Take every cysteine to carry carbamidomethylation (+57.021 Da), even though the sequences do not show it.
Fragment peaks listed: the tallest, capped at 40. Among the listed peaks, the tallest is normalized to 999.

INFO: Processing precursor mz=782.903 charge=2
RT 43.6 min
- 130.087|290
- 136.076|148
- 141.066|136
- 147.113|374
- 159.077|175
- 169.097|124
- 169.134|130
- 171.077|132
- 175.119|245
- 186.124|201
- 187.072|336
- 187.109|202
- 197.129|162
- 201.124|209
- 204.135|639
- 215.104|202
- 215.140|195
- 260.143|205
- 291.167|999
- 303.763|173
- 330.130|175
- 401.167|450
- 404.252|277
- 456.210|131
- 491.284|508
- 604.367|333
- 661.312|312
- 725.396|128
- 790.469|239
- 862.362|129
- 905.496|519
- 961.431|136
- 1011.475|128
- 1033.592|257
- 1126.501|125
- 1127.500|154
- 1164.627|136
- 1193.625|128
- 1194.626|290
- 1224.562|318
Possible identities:
- ADVDMKDSVISLSGK, confident, 99%
Modifications: none | Calculated monoisotopic mass: 1563.7814 Da | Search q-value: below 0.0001 | Source protein: Superoxide dismutase [Cu-Zn] (SOD1, P00443) | Position in protein: 96-110 | Residues whose order the peaks leave open: A1-D2, V3-D4
Annotation: {"y(1)+": 147.113, "y(2)+": 204.135, "y(3)+": 291.167, "y(4)+": 404.252, "y(5)+": 491.284, "y(6)+": 604.367, "y(8)+": 790.469, "y(9)+": 905.496, "y(10)+": 1033.592, "y(11)+": 1164.627, "b(2)+": 187.072, "b(4)+": 401.167, "b(8)+": 862.362, "b(9)+": 961.431, "y(1)-NH3+": 130.087, "y(2)-H2O+": 186.124, "y(2)-NH3+": 187.109, "a(2)+": 159.077, "internal-IS": 201.124, "internal-DV": 215.104, "internal-MK": 260.143, "internal-DVD": 330.130}

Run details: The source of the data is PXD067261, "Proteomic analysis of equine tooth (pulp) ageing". The sample was taken from Equus caballus. Conditions of this sample: material: dental pulp of cheek tooth; extract: guanidine hydrochloride extract. Proteins were digested with trypsin. Instrument = Q Exactive HF.